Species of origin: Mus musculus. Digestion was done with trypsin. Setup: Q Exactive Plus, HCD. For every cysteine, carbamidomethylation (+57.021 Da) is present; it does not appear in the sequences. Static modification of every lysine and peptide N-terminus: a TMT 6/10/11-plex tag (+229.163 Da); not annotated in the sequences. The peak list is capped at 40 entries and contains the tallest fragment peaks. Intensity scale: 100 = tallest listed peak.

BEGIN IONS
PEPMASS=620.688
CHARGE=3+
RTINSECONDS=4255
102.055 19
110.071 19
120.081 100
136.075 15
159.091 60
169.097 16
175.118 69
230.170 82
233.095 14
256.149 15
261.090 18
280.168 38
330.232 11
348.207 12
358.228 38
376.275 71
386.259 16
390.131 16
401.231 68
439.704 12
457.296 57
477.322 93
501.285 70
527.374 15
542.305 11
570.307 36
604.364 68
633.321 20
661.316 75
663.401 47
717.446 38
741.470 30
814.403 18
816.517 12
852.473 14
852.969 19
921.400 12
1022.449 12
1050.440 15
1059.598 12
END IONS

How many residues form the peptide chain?
13 residues.

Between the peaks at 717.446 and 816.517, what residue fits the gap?
Between the peaks lies a gap of 99.071, matching valine (V), for which the residue mass is 99.068.

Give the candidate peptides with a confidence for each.
QVFIVQDLEIRDR
Est. probability: 0.99

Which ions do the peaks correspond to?
Imm-E (102.055); Imm-F (120.081); y1 (175.118); intact tag (230.170); y4++ (280.168); a1 (330.232); b1 (358.228); y6++ (401.231); b2 (457.296); y4-NH3 (542.305); b3 (604.364); b4 (717.446); b5 (816.517); b7 (1059.598)

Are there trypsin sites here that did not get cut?
missed=1; after R11.

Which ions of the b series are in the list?
b1, b2, b3, b4, b5 and b7.

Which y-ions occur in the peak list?
y1, y4 and y6.

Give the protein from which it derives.
Autophagy-related protein 2 homolog B (Atg2b, Q80XK6), residues 1639 to 1651.